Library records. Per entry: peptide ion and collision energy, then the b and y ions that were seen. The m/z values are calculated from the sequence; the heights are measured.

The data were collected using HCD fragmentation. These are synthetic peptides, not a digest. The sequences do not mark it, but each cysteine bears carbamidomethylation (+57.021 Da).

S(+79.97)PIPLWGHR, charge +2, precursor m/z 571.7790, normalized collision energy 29
	(175.119, 3%) y1
	(265.058, 2%) b2
	(369.199, 4%) y3
	(378.142, 25%) b3
	(383.211, 19%) y6++
	(439.753, 2%) y7++
	(488.280, 1%) y8++
	(555.279, 6%) y4
	(668.363, 3%) y5
	(765.415, 100%) y6
	(878.500, 2%) y7

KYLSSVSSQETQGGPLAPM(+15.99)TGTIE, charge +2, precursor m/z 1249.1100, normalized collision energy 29
	(261.145, 4%) y2
	(405.250, 4%) b3
	(492.282, 2%) b4
	(520.261, 10%) y5
	(579.314, 2%) b5
	(667.297, 2%) y6
	(678.382, 8%) b6
	(764.349, 100%) y7
	(835.387, 12%) y8
	(852.446, 2%) b8
	(980.505, 3%) b9
	(1045.523, 4%) y10
	(1102.545, 2%) y11
	(1109.547, 5%) b10
	(1159.566, 2%) y12
	(1210.595, 3%) b11
	(1338.654, 3%) b12
	(1395.675, 1%) b13
	(1452.697, 2%) b14

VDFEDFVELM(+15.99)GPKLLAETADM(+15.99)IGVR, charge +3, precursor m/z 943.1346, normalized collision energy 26
	(175.119, 29%) y1
	(215.103, 86%) b2
	(362.171, 51%) b3
	(491.214, 40%) b4
	(591.328, 17%) y5
	(606.241, 46%) b5
	(706.355, 31%) y6
	(753.309, 37%) b6
	(777.392, 23%) y7
	(793.932, 37%) y15++
	(852.377, 17%) b7
	(867.450, 37%) y16++
	(878.440, 49%) y8
	(923.992, 37%) y17++
	(981.420, 20%) b8
	(988.513, 100%) y18++
	(1007.483, 17%) y9
	(1038.047, 86%) y19++
	(1078.520, 69%) y10
	(1111.582, 69%) y20++
	(1169.095, 91%) y21++
	(1191.604, 34%) y11
	(1233.616, 31%) y22++
	(1307.151, 29%) y23++
	(1364.664, 20%) y24++

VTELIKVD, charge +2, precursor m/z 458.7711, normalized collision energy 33
	(134.045, 7%) y1
	(201.123, 59%) b2
	(233.113, 10%) y2
	(330.166, 8%) b3
	(361.208, 100%) y3
	(409.237, 3%) y7++
	(443.250, 6%) b4
	(474.292, 38%) y4
	(587.376, 36%) y5
	(684.429, 21%) b6
	(716.419, 30%) y6
	(817.467, 22%) y7

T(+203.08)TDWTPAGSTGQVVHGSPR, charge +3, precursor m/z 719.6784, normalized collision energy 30
	(272.172, 3%) y2
	(416.225, 18%) y4
	(553.284, 22%) y5
	(591.305, 3%) y12++
	(652.353, 10%) y6
	(675.350, 100%) y14++
	(725.873, 22%) y15++
	(751.421, 3%) y7
	(818.913, 7%) y16++
	(876.427, 10%) y17++
	(936.501, 9%) y9
	(1037.549, 8%) y10
	(1124.581, 3%) y11
	(1181.602, 14%) y12
	(1252.639, 4%) y13
	(1349.692, 66%) y14
	(1450.740, 3%) y15

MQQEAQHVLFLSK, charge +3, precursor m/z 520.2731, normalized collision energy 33
	(147.113, 71%) y1
	(234.145, 100%) y2
	(260.106, 61%) b2
	(347.229, 34%) y3
	(388.165, 7%) b3
	(422.258, 20%) y7++
	(427.185, 11%) b7++
	(476.719, 5%) b8++
	(486.287, 2%) y8++
	(494.297, 39%) y4
	(517.208, 4%) b4
	(521.806, 24%) y9++
	(533.261, 6%) b9++
	(586.327, 27%) y10++
	(588.245, 2%) b5
	(607.381, 53%) y5
	(650.356, 24%) y11++
	(714.386, 7%) y12++
	(843.509, 28%) y7
	(971.567, 5%) y8
	(1042.604, 11%) y9
	(1065.515, 6%) b9
	(1171.647, 5%) y10
	(1212.583, 1%) b10

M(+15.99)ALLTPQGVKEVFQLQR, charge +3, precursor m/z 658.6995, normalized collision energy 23
	(175.119, 2%) y1
	(219.080, 39%) b2
	(332.164, 43%) b3
	(416.262, 1%) y3
	(445.248, 9%) b4
	(524.301, 3%) y8++
	(544.320, 2%) y4
	(546.296, 4%) b5
	(592.821, 2%) b11++
	(602.346, 2%) y10++
	(642.355, 1%) b12++
	(666.375, 1%) y11++
	(691.389, 6%) y5
	(714.902, 50%) y12++
	(715.889, 11%) b13++
	(765.425, 62%) y13++
	(790.457, 2%) y6
	(821.967, 100%) y14++
	(878.509, 66%) y15++
	(914.028, 13%) y16++
	(919.500, 8%) y7
	(1047.595, 2%) y8

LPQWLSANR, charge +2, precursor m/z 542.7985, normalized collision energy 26
	(211.144, 7%) b2
	(289.162, 1%) y2
	(339.203, 5%) b3
	(360.199, 3%) y3
	(437.730, 7%) y7++
	(447.231, 17%) y4
	(486.257, 100%) y8++
	(525.282, 7%) b4
	(560.315, 17%) y5
	(638.366, 3%) b5
	(746.394, 22%) y6
	(874.453, 17%) y7
	(971.506, 3%) y8

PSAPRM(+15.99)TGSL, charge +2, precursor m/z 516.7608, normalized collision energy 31
	(132.102, 21%) y1
	(185.092, 41%) b2
	(219.134, 16%) y2
	(256.129, 15%) b3
	(389.200, 10%) y7++
	(451.213, 10%) b9++
	(777.392, 74%) y7
	(814.388, 18%) b8
	(848.429, 56%) y8
	(901.420, 13%) b9
	(935.461, 100%) y9

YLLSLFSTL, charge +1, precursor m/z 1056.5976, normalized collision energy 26
	(233.150, 13%) y2
	(277.155, 68%) b2
	(320.182, 17%) y3
	(390.239, 45%) b3
	(467.250, 30%) y4
	(477.271, 100%) b4
	(580.334, 21%) y5
	(590.355, 57%) b5
	(667.366, 25%) y6
	(737.423, 70%) b6
	(780.450, 21%) y7
	(824.455, 26%) b7
	(925.503, 62%) b8

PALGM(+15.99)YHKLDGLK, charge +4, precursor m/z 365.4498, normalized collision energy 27
	(147.113, 32%) y1
	(169.097, 23%) b2
	(260.197, 6%) y2
	(270.833, 3%) y7+++
	(282.181, 8%) b3
	(317.218, 39%) y3
	(325.187, 4%) y8+++
	(337.216, 4%) y6++
	(339.203, 22%) b4
	(381.527, 3%) b10+++
	(393.206, 3%) y10+++
	(405.745, 36%) y7++
	(430.901, 18%) y11+++
	(432.245, 16%) y4
	(454.580, 4%) y12+++
	(457.731, 5%) b8++
	(486.238, 5%) b5
	(487.277, 25%) y8++
	(514.273, 2%) b9++
	(545.329, 17%) y5
	(560.795, 6%) y9++
	(589.305, 100%) y10++
	(600.298, 3%) b11++
	(645.847, 18%) y11++
	(673.424, 19%) y6
	(786.360, 2%) b7
	(810.483, 10%) y7
	(973.547, 7%) y8